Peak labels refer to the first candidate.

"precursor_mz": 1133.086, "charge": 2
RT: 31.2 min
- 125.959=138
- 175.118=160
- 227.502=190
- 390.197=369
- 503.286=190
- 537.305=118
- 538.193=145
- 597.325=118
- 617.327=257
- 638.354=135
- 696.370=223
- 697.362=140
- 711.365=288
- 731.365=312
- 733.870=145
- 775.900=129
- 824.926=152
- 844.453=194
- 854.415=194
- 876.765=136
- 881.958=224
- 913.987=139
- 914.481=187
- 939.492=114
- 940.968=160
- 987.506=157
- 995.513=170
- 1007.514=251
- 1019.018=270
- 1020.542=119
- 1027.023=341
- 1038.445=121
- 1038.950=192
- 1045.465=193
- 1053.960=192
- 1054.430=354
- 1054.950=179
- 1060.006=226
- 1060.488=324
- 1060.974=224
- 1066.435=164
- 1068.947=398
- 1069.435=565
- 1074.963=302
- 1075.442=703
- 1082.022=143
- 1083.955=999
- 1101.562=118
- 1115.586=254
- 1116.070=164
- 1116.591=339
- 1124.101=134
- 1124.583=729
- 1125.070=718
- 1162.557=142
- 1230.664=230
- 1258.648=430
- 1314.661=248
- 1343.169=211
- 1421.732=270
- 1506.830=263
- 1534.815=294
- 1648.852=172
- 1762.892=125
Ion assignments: y3 = 390.197 | y4 = 503.286 | y5 = 617.327 | b6 = 696.370 | b12^2 = 711.365 | y6 = 731.365 | b14^2 = 824.926 | y7 = 844.453 | b15^2 = 881.958 | y15^2 = 913.987 | y15^2+i = 914.481 | b17^2 = 995.513 | y8 = 1007.514 | y17^2 = 1027.023 | prec-H2O^2 = 1124.101 | prec-NH3^2 = 1124.583 | a11 = 1230.664 | b11 = 1258.648 | b12 = 1421.732 | b13 = 1534.815 | b14 = 1648.852 | b15 = 1762.892
ID: (ac)-AVPETRPNHTIYINNLNEK
P(correct): 0.99
Chemical formula: C99H157N29O32 | Bond coverage: 10 of 18 | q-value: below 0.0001 | Residues the ladder does not order: A1-V2, P3-E4, T5-R6, P7-I11, E18-K19

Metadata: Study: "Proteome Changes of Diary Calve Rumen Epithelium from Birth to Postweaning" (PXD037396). Species sampled: Bos taurus. Sample conditions: strain: Holstein; material: rumen epithelium. The proteins had been digested by trypsin. The mass spectrometer used was Q Exactive HF, with HCD as the fragmentation method.